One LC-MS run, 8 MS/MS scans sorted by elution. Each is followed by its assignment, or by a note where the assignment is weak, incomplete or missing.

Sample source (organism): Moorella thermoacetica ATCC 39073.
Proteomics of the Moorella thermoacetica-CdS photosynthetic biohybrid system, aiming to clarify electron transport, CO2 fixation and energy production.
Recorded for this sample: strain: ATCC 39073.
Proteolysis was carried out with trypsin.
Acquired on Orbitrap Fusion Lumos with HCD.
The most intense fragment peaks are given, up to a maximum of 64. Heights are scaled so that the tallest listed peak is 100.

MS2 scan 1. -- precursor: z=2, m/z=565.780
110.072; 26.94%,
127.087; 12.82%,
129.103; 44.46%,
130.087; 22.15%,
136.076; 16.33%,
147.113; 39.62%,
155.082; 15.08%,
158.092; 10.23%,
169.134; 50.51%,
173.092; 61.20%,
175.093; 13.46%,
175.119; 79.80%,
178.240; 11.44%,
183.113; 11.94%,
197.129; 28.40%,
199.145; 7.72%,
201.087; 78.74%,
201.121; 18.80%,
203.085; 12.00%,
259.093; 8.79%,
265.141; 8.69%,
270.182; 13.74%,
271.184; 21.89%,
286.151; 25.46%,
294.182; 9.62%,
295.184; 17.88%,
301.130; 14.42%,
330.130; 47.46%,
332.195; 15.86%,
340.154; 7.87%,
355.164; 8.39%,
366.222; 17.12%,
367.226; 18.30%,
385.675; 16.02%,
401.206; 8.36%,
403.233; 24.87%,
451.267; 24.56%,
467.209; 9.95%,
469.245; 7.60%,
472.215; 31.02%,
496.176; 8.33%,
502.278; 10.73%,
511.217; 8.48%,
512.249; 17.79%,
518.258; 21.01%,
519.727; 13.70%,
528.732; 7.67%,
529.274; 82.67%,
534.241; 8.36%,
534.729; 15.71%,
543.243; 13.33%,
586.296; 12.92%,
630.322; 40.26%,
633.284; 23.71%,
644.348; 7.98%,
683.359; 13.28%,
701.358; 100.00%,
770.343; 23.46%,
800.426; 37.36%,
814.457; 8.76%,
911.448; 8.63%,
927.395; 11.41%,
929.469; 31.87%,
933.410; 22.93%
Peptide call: AEEVATPGAER at M+1 (confidence 99%)
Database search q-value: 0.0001
Observed mass: 1129.545 Da (M+1 peak)
Identified fragments: 175.119 -> y1, 529.274 -> y5, 265.141 -> y5^2+, 630.322 -> y6, 701.358 -> y7, 800.426 -> y8, 929.469 -> y9, 201.087 -> b2, 330.130 -> b3, 158.092 -> y1-NH3, 286.151 -> y2-H2O, 512.249 -> y5-NH3, 173.092 -> a2, 127.087 -> PG-CO internal, 155.082 -> PG internal, 259.093 -> EE internal, 355.164 -> PGAE internal, 401.206 -> EVAT internal

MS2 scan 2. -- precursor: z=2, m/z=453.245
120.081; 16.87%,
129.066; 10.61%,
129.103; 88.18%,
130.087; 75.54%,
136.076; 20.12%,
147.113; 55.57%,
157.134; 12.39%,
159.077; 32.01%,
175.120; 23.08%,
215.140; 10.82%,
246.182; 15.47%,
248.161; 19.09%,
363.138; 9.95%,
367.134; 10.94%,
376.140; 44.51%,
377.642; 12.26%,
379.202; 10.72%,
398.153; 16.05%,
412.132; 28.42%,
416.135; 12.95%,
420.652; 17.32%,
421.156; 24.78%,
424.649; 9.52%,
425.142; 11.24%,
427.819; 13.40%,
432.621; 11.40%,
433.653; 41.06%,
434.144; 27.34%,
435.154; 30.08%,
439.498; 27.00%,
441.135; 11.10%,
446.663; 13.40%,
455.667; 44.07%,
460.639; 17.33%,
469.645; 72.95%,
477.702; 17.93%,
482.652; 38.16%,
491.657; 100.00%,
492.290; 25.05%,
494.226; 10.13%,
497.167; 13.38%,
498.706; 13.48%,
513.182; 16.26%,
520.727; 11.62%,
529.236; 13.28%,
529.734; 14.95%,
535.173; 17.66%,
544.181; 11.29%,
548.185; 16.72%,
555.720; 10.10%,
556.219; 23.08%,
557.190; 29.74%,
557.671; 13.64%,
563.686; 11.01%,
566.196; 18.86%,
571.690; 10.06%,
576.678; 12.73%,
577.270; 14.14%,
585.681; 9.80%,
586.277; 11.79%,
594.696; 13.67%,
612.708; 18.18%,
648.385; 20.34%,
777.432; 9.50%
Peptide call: GAEGVGLFR (confidence 60%)
Observed mass: 904.475 Da
Identified fragments: 175.120 -> y1, 492.290 -> y4, 648.385 -> y6, 777.432 -> y7, 129.066 -> b2, 120.081 -> F immonium

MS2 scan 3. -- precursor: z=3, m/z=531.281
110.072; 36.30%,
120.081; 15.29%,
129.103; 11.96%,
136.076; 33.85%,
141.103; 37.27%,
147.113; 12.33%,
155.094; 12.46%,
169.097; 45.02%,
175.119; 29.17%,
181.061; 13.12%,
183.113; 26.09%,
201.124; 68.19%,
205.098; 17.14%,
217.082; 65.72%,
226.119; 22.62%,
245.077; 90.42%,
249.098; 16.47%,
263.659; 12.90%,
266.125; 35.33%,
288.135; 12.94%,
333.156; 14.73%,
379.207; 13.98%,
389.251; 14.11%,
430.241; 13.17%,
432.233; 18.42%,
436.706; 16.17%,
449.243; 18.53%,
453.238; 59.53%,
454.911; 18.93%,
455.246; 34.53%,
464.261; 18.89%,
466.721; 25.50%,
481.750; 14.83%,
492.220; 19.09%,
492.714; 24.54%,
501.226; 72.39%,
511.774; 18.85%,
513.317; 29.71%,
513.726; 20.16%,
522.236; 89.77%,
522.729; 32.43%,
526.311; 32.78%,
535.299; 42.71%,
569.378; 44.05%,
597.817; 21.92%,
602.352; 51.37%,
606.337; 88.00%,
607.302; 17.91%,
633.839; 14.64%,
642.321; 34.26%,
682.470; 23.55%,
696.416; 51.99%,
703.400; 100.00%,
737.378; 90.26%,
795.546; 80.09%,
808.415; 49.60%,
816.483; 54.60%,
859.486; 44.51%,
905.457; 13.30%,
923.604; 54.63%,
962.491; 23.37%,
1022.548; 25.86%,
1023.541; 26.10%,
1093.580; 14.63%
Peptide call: EVPATAYYGIHTLR at M+1 (confidence 99%)
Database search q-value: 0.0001
Observed mass: 1590.821 Da (M+1 peak)
Identified fragments: 175.119 -> y1, 389.251 -> y3, 526.311 -> y4, 263.659 -> y4^2+, 696.416 -> y6, 859.486 -> y7, 430.241 -> y7^2+, 1022.548 -> y8, 511.774 -> y8^2+, 1093.580 -> y9, 597.817 -> y10^2+, 454.911 -> y12^3+, 201.124 -> a2, 110.072 -> H immonium, 136.076 -> Y immonium, 455.246 -> y12^3+ isotope

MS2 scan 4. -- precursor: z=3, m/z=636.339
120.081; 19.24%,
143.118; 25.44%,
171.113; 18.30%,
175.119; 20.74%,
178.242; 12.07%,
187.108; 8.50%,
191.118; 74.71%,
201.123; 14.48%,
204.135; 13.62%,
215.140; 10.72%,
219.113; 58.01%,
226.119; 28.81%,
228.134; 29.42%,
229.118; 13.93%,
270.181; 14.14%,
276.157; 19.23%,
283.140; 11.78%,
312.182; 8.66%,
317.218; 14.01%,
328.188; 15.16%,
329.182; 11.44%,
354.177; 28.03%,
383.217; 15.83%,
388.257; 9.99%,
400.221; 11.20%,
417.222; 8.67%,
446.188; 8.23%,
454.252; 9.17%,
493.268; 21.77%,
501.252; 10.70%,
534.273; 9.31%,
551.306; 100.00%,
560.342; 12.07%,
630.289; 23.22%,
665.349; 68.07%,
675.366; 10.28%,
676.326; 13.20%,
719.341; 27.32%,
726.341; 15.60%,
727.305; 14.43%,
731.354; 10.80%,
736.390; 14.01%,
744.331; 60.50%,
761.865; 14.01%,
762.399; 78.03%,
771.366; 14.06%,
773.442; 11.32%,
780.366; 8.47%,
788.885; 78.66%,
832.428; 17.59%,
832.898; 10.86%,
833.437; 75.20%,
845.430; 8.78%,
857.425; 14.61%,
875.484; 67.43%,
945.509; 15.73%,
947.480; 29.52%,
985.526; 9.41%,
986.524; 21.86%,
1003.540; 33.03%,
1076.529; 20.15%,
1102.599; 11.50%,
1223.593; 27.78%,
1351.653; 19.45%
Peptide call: unidentified
Observed mass: 1905.995 Da

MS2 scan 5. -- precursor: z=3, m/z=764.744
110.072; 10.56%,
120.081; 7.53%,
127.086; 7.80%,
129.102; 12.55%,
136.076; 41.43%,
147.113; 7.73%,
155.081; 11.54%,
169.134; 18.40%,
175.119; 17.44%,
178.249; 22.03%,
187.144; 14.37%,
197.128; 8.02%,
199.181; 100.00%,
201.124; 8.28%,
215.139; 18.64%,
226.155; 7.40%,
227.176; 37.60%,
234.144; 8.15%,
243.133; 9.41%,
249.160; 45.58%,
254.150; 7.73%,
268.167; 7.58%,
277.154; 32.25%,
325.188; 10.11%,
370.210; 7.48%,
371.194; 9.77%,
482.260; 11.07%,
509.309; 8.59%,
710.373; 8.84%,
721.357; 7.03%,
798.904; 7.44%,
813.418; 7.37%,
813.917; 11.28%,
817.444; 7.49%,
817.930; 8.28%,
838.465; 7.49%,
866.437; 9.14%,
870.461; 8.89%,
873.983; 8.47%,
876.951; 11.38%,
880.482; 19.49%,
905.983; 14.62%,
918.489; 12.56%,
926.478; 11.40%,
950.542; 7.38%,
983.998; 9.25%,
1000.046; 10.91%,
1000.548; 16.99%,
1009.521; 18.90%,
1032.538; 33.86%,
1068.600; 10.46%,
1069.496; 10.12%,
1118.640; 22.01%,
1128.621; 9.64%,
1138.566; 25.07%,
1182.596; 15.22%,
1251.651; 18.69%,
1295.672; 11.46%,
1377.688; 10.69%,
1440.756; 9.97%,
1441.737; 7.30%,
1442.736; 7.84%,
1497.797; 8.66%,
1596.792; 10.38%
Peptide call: IISVGWHGPQSPLTTDELLAR at M+2 (confidence 90%)
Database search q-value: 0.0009
Observed mass: 2291.210 Da (M+2 peak)
Identified fragments: 175.119 -> y1, 817.444 -> y7, 918.489 -> y8, 1128.621 -> y10, 1440.756 -> y13, 1497.797 -> y14, 817.930 -> y15^2+, 1032.538 -> y19^2+, 227.176 -> b2, 199.181 -> a2, 110.072 -> H immonium

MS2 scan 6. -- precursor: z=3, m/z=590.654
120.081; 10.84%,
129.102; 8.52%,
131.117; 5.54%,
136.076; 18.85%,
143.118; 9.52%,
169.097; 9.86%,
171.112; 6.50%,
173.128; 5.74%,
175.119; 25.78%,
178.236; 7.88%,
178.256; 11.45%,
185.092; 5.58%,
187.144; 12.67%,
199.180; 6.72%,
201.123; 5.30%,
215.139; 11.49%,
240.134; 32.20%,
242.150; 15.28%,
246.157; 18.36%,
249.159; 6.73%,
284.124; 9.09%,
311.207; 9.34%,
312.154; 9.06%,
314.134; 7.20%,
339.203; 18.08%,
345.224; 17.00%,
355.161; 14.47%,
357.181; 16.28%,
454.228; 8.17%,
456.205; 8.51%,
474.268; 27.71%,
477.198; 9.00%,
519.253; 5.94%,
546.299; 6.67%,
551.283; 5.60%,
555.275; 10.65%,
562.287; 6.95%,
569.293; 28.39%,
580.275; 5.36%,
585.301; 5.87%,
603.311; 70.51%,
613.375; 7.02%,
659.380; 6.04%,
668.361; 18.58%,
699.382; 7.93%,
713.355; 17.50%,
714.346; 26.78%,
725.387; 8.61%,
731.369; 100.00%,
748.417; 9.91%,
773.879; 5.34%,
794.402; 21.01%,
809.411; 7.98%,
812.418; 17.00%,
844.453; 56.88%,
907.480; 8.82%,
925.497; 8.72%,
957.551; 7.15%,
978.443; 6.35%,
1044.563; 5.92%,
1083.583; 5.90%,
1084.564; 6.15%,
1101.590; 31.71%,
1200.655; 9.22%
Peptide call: ITDPAAVGSLLQEEVAR at M+1 (confidence 99%)
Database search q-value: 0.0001
Observed mass: 1768.940 Da (M+1 peak)
Identified fragments: 175.119 -> y1, 246.157 -> y2, 345.224 -> y3, 474.268 -> y4, 603.311 -> y5, 731.369 -> y6, 844.453 -> y7, 1044.563 -> y9, 1101.590 -> y10, 1200.655 -> y11, 215.139 -> b2, 569.293 -> b6, 668.361 -> b7, 725.387 -> b8, 812.418 -> b9, 925.497 -> b10, 585.301 -> y5-H2O, 713.355 -> y6-H2O, 714.346 -> y6-NH3, 357.181 -> y6-H2O^2+, 1083.583 -> y10-H2O, 1084.564 -> y10-NH3, 312.154 -> b3-H2O, 551.283 -> b6-H2O, 794.402 -> b9-H2O, 187.144 -> a2, 143.118 -> AV-CO internal, 169.097 -> PA internal, 171.112 -> AV internal, 173.128 -> SL-CO internal, 201.123 -> SL internal, 240.134 -> PAA internal, 242.150 -> LQ internal, 284.124 -> DPA internal, 314.134 -> TDP internal, 339.203 -> PAAV internal, 355.161 -> DPAA internal

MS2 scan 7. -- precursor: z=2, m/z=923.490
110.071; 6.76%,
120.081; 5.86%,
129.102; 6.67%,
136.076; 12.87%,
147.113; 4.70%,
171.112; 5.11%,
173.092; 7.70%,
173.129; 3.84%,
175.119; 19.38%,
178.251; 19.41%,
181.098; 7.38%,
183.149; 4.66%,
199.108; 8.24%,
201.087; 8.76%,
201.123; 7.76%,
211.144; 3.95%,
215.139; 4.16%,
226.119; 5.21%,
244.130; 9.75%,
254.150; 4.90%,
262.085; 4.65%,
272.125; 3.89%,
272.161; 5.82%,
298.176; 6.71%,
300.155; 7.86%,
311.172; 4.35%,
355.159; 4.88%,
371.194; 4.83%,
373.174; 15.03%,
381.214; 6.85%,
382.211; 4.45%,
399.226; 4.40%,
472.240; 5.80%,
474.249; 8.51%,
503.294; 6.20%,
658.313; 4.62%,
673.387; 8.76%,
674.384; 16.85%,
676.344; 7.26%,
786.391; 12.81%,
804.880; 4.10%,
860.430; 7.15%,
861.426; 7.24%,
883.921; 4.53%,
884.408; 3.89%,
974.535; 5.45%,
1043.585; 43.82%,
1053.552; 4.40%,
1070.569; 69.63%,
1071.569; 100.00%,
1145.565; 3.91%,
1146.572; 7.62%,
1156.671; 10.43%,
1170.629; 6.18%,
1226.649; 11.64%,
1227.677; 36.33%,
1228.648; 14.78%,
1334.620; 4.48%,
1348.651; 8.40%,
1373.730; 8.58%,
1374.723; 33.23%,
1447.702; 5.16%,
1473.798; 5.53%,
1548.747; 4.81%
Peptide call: TAAEVFGVPLGEVTPAMR at M+1 (confidence 99%)
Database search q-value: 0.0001
Observed mass: 1844.965 Da (M+1 peak)
Identified fragments: 175.119 -> y1, 474.249 -> y4, 860.430 -> y8, 1070.569 -> y10, 1226.649 -> y12, 1373.730 -> y13, 173.092 -> b2, 244.130 -> b3, 373.174 -> b4, 472.240 -> b5, 786.391 -> y7-NH3, 1053.552 -> y10-NH3, 226.119 -> b3-H2O, 355.159 -> b4-H2O, 658.313 -> b7-H2O, 254.150 -> GVP internal, 272.125 -> AAE internal, 298.176 -> VTP internal, 300.155 -> AEV internal, 371.194 -> AAEV internal, 399.226 -> LGEV internal, 120.081 -> F immonium, 861.426 -> y8 isotope, 1071.569 -> y10 isotope, 1374.723 -> y13 isotope

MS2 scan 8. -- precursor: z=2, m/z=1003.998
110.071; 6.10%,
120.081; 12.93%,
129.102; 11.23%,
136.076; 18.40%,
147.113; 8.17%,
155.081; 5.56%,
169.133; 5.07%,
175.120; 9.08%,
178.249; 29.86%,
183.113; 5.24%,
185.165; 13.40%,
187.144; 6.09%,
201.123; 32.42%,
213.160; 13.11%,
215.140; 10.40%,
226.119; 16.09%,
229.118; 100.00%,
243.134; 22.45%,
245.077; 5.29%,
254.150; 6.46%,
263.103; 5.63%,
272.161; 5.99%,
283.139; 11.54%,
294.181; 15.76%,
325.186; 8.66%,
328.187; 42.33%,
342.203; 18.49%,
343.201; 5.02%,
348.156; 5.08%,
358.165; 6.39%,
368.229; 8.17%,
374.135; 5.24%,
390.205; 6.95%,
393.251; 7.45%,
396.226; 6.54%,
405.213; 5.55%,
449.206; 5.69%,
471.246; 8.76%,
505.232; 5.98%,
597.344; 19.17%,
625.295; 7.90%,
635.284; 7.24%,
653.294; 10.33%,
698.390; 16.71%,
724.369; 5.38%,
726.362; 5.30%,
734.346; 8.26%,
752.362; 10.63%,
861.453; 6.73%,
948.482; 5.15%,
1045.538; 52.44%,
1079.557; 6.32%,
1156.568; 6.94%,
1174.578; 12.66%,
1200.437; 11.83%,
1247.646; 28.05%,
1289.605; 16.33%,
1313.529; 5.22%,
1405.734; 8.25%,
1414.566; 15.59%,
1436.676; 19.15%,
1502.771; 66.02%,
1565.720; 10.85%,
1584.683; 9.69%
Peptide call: VEVLEFDEPSYTGFVFK at M+1 (confidence 99%)
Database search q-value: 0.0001
Observed mass: 2005.981 Da (M+1 peak)
Identified fragments: 147.113 -> y1, 294.181 -> y2, 393.251 -> y3, 597.344 -> y5, 698.390 -> y6, 861.453 -> y7, 948.482 -> y8, 1045.538 -> y9, 1174.578 -> y10, 1289.605 -> y11, 1436.676 -> y12, 1565.720 -> y13, 229.118 -> b2, 328.187 -> b3, 129.102 -> y1-H2O, 1156.568 -> y10-H2O, 201.123 -> a2, 185.165 -> VL-CO internal, 213.160 -> VL internal, 215.140 -> LE-CO internal, 243.134 -> LE internal, 245.077 -> DE internal, 263.103 -> FD internal, 342.203 -> EVL internal, 348.156 -> PSY internal, 390.205 -> LEF internal, 405.213 -> TGFV internal, 449.206 -> PSYT internal, 471.246 -> EVLE internal, 505.232 -> LEFD internal, 653.294 -> PSYTGF internal, 120.081 -> F immonium, 136.076 -> Y immonium